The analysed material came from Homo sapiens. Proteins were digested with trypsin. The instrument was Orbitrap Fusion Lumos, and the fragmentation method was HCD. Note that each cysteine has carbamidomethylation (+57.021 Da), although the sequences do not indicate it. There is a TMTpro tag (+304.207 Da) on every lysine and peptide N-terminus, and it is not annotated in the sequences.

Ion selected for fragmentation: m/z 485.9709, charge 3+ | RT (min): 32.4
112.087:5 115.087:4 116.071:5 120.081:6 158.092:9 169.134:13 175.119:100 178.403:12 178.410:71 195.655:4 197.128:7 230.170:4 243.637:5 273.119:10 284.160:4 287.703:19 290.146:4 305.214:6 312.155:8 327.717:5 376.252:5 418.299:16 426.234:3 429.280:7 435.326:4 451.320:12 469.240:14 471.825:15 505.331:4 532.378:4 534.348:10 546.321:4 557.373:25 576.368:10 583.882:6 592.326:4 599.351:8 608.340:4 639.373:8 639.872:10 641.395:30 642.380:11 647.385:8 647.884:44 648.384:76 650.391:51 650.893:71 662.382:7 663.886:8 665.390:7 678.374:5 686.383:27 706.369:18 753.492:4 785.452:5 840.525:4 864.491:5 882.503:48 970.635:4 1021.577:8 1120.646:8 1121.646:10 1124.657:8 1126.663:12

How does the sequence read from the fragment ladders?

The precursor ion at m/z 485.9709 carries charge 3+, so its neutral mass is 1454.891 Da.

Series: y; read from: C-terminus; start: water plus a proton (19.018):
y1 175.119: +156.101 = R
y2 290.146: +115.027 = D
y(n) 599.351: +309.205 = residues left unassigned
y(n) 686.383: +87.032 = S
y(n) 785.452: +99.069 = V
y(n) 882.503: +97.051 = P
Delta mass, final y ion to intact peptide (MH+): 573.40 = tentatively L/I + R, after taking off the terminal +304.21, order unknown

b ladder as read from the N-terminus, with a proton (1.007) as the base:
b1 418.299: +417.292 = L/I with the terminal +304.21
b(n) 970.635: +552.336 = residues left unassigned

b 418.299 plus y 882.503 differs from the neutral mass plus two protons by 156.10 = R
b 970.635 plus y 599.351 differs from the neutral mass plus two protons by 113.08 = L/I
b 970.635 plus y 290.146 differs from the neutral mass plus two protons by 196.12 = tentatively P + V, order unknown

Together the steps give LRPVSL(196.12 Da)DR, with each open stretch written as its mass. I and L are not distinguished.

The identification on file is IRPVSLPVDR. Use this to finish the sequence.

196.12 Da is PV, whose residues add up to 196.121.
Total: 1454.889 Da calculated, 1454.891 Da from the precursor.

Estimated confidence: 0.99
Peak identities: 175.119 = y1+, 290.146 = y2+, 243.637 = y4++, 599.351 = y5+, 686.383 = y6+, 785.452 = y7+, 882.503 = y8+, 418.299 = b1+, 287.703 = b2++, 429.280 = b5++, 970.635 = b6+, 534.348 = b7++, 583.882 = b8++, 641.395 = b9++, 158.092 = y1-NH3+, 273.119 = y2-NH3+, 469.240 = y4-NH3+, 864.491 = y8-H2O+, 1021.577 = y9-NH3+, 557.373 = b2-NH3+, 327.717 = b3-NH3++, 753.492 = b4-NH3+, 840.525 = b5-NH3+, 284.160 = int PVS, 312.155 = int PVD, 112.087 = immonium R-NH3, 305.214 = tag ion